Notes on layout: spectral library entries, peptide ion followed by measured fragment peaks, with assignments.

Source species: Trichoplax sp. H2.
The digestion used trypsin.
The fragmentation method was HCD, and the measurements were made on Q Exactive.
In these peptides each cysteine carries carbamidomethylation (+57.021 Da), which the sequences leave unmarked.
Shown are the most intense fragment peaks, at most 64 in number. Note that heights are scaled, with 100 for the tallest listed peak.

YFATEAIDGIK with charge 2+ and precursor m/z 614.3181
• 86.097 / 33.1 [immonium L/I]
• 91.054 / 4.6
• 96.756 / 5.7
• 101.071 / 1.6
• 101.944 / 1.6
• 104.052 / 1.3
• 110.071 / 1.5
• 119.049 / 1.8
• 120.081 / 43.2 [immonium F]
• 129.102 / 9.3 [y1-H2O]
• 130.065 / 5.3
• 130.086 / 2.5 [y1-NH3]
• 132.081 / 1.8
• 136.076 / 100.0 [immonium Y]
• 136.086 / 2.7
• 141.102 / 25.9
• 147.113 / 11.5 [y1]
• 159.092 / 2.7
• 173.092 / 2.5 [int AT]
• 175.119 / 6.3
• 183.112 / 1.8
• 187.086 / 7.5
• 191.118 / 1.7 [int FA-CO]
• 200.139 / 1.6
• 219.114 / 1.3 [int FA]
• 228.134 / 1.5
• 230.125 / 1.6
• 254.148 / 2.0
• 261.971 / 1.4
• 272.174 / 16.1
• 283.112 / 1.8
• 283.144 / 91.1 [a2]
• 288.202 / 12.6
• 300.173 / 10.8 [y6-NH3++]
• 311.139 / 30.3 [b2]
• 317.217 / 15.3 [y3]
• 342.173 / 1.9
• 365.180 / 1.3
• 372.210 / 2.6
• 373.168 / 1.5 [int ATEA]
• 382.172 / 3.0 [b3]
• 422.214 / 2.4
• 425.214 / 2.9
• 432.244 / 7.2 [y4]
• 523.781 / 2.7 [y10-H2O++]
• 535.293 / 5.0
• 545.325 / 2.0 [y5]
• 616.364 / 9.3 [y6]
• 627.272 / 2.5
• 682.327 / 2.6
• 742.288 / 1.7
• 743.299 / 5.5
• 745.409 / 9.6 [y7]
• 846.458 / 21.8 [y8]
• 855.372 / 1.7
• 856.383 / 7.0
• 899.480 / 2.1 [y9-H2O]
• 916.385 / 1.4
• 917.491 / 36.0 [y9]
• 926.419 / 6.4
• 927.426 / 16.6
• 953.891 / 1.4
• 1064.569 / 2.6 [y10]
• 1149.432 / 1.4
Reliability: confident

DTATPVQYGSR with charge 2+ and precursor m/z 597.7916
• 84.081 / 24.9
• 86.097 / 24.3
• 86.101 / 3.3
• 89.602 / 4.8
• 96.757 / 8.3
• 100.806 / 3.1
• 110.071 / 5.0
• 116.124 / 3.8
• 118.159 / 3.4
• 129.102 / 35.2
• 130.087 / 4.4
• 136.075 / 8.5 [immonium Y]
• 144.066 / 7.4
• 145.097 / 4.2 [int TA-CO]
• 147.112 / 4.8
• 169.134 / 8.5 [int PV-CO]
• 173.092 / 5.6 [int TA]
• 175.119 / 18.2 [y1]
• 180.132 / 3.5
• 185.165 / 4.3
• 189.087 / 15.9 [a2]
• 197.128 / 5.1 [int PV]
• 199.071 / 41.0 [b2-H2O]
• 201.123 / 3.9
• 217.082 / 20.5 [b2]
• 226.154 / 4.4
• 263.159 / 3.7
• 265.118 / 4.3
• 270.108 / 41.0 [b3-H2O]
• 275.947 / 3.9
• 288.118 / 15.4 [b3]
• 323.206 / 13.5
• 325.187 / 4.3 [int PVQ]
• 343.162 / 5.8
• 389.168 / 5.2 [b4]
• 403.708 / 25.5 [y7++]
• 482.234 / 6.4 [y4]
• 610.294 / 6.6 [y5]
• 709.352 / 5.1 [y6]
• 794.352 / 3.9
• 806.414 / 100.0 [y7]
• 907.456 / 6.7 [y8]
• 921.450 / 3.7
Reliability: confident